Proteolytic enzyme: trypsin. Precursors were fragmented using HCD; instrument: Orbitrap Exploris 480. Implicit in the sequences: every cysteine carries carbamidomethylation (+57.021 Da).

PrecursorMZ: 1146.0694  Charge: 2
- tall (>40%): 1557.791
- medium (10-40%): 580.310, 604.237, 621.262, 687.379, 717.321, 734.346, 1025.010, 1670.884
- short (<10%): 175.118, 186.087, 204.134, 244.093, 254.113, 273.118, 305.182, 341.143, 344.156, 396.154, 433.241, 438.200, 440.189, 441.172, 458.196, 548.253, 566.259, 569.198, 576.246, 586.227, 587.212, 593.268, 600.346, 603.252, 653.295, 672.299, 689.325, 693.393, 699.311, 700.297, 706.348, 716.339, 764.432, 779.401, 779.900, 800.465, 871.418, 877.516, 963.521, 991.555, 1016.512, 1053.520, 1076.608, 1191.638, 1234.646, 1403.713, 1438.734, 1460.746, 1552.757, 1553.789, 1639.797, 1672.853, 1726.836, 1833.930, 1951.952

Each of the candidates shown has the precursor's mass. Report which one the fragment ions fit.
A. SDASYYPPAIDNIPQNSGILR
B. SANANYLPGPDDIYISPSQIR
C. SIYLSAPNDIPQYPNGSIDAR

(B)
b and y ions matched in the spectrum: 1 for A, 18 for B and 1 for C.

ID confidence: 99%
Peak annotations: 1557.791 (y14), 687.379 (y6), 621.262 (b6), 717.321 (b7-NH3), 604.237 (b6-NH3), 734.346 (b7), 1670.884 (y15), 600.346 (y5), 603.252 (b6-H2O), 779.900 (y14++ iso1), 963.521 (y8), 1460.746 (y13), 779.401 (y14++), 441.172 (b5-NH3), 344.156 (b4), 1076.608 (y9), 800.465 (y7), 716.339 (b7-H2O), 1403.713 (y12), 458.196 (b5), 706.348 (a7), 1191.638 (y10), 186.087 (internal-AN), 273.118 (b3), 1833.930 (y16), 175.118 (y1), 593.268 (a6), 440.189 (b5-H2O)
Probable co-eluting peptide: DAGPPGASSNGFNENLALFQTGK, charge 2, m/z 1146.55; its peaks: 204.134 (y2), 244.093 (b3), 305.182 (y3), 341.143 (b4), 433.241 (y4), 438.200 (b5), 566.259 (b7), 580.310 (y5), 693.393 (y6), 764.432 (y7), 877.516 (y8), 991.555 (y9), 1234.646 (y11), 1438.734 (y13), 1639.797 (y15), 1726.836 (y16), 1951.952 (y19)